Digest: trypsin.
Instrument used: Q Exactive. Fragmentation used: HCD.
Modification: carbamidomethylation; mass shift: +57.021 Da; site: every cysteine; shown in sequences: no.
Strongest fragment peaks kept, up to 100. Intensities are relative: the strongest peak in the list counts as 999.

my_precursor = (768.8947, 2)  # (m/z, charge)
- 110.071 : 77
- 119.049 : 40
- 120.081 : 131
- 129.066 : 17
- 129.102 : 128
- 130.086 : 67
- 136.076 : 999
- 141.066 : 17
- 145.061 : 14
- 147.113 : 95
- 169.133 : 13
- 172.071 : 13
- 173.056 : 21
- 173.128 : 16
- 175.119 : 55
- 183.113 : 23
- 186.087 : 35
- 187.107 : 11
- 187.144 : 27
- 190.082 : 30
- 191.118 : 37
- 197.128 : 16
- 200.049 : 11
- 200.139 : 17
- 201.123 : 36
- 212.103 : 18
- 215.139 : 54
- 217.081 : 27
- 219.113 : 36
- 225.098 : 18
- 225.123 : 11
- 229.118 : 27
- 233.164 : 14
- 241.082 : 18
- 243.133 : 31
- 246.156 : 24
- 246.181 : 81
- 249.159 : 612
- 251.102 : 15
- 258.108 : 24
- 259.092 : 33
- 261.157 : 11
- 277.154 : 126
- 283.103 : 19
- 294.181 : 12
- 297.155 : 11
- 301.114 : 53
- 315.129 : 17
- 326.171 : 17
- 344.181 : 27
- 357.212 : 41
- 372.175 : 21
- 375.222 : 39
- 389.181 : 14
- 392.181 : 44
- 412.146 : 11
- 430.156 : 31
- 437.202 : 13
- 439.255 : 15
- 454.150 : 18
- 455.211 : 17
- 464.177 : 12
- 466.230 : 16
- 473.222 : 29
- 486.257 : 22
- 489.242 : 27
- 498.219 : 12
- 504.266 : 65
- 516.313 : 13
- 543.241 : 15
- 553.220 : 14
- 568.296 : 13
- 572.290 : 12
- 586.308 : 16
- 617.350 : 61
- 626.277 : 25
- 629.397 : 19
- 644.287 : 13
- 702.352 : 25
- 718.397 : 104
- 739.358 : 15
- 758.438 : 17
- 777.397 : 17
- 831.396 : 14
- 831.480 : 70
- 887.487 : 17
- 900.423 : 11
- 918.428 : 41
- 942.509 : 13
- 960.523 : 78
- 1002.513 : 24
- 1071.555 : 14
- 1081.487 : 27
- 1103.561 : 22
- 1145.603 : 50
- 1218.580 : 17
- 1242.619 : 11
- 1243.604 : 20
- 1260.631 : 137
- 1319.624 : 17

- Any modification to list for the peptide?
  No modification to report.

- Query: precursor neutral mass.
  Subtract 1.00728 from the m/z and multiply the result by 2: 1535.775 Da.

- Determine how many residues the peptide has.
  Peptide length = 13 residues.

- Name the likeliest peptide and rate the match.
  YLDGQELTIDEIK (confidence 98%)

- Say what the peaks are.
  y(1)-H2O at 129.102 | y(1)-NH3 at 130.086 | immonium Y at 136.076 | int DG-CO at 145.061 | y(1) at 147.113 | int DG at 173.056 | int GQ at 186.087 | int LT-CO at 187.144 | int LT-H2O at 197.128 | int LD-CO at 201.123 | int LT at 215.139 | int EL-H2O at 225.123 | int LD at 229.118 | int EL at 243.133 | a(2) at 249.159 | int QE at 258.108 | b(2) at 277.154 | int DGQ at 301.114 | int GQE at 315.129 | int ELT-H2O at 326.171 | int ELT at 344.181 | b(3) at 392.181 | int DGQE at 430.156 | y(4)-H2O at 486.257 | y(4) at 504.266 | y(5) at 617.350 | y(6) at 718.397 | y(7) at 831.480 | y(8)-H2O at 942.509 | y(8) at 960.523 | y(9)-NH3 at 1071.555 | y(10) at 1145.603 | y(11)-H2O at 1242.619 | y(11)-NH3 at 1243.604 | y(11) at 1260.631
Probable co-eluting peptide: KLEQFMFGATAYSENVNEAR [z=3] - y(1) at 175.119 | y(2) at 246.156 | y(4) at 489.242 | y(6) at 702.352 | b(6) at 777.397 | y(7) at 831.396 | y(8) at 918.428 | y(9) at 1081.487